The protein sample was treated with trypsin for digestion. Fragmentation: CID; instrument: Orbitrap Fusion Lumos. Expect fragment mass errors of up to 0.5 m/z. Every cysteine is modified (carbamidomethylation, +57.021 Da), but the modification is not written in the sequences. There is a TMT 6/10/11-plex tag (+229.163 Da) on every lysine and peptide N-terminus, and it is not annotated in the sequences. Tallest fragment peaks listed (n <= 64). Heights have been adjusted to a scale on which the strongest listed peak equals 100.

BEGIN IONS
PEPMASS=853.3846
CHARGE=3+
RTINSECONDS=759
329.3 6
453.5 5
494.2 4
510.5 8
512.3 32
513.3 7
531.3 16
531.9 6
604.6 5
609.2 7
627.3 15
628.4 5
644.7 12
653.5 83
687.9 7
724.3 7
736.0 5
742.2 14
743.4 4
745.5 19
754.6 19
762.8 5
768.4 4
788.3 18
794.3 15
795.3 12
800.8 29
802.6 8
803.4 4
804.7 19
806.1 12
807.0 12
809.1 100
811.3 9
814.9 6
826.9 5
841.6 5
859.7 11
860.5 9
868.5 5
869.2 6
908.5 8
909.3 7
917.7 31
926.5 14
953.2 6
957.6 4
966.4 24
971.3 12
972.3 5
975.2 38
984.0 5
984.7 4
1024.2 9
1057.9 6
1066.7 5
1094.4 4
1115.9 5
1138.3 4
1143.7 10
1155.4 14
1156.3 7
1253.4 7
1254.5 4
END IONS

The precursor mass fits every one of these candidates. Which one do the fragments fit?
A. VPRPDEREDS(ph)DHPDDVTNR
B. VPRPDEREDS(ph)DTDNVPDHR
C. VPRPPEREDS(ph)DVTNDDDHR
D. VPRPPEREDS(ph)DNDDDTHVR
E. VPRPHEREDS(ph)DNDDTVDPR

D, peptide VPRPPEREDS(ph)DNDDDTHVR. How many b and y ions match? 8 for A, 8 for B, 11 for C, 16 for D and 5 for E.

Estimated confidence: 99%
Peak annotations: b1 329.3; y4 512.3; y4 M+1 513.3; b7^2 531.3; y5-H2O 609.2; y5 or y10^2 627.3; b9^2 653.5; b10-H3PO4^2 687.9; y6-H2O 724.3; y6 742.2; y6 M+1 743.4; b11-H3PO4^2 745.5; b11^2 794.3; b12-H3PO4^2 802.6; b13-H3PO4^2 859.7; b14-H3PO4^2 917.7; b14^2 966.4; y8 971.3; y8 M+1 972.3; b15-H3PO4^2 975.2; b15^2 1024.2; b18-H3PO4^2 1143.7; y10-H3PO4 1155.4; y10-H3PO4 M+1 1156.3; y10 1253.4; y10 M+1 1254.5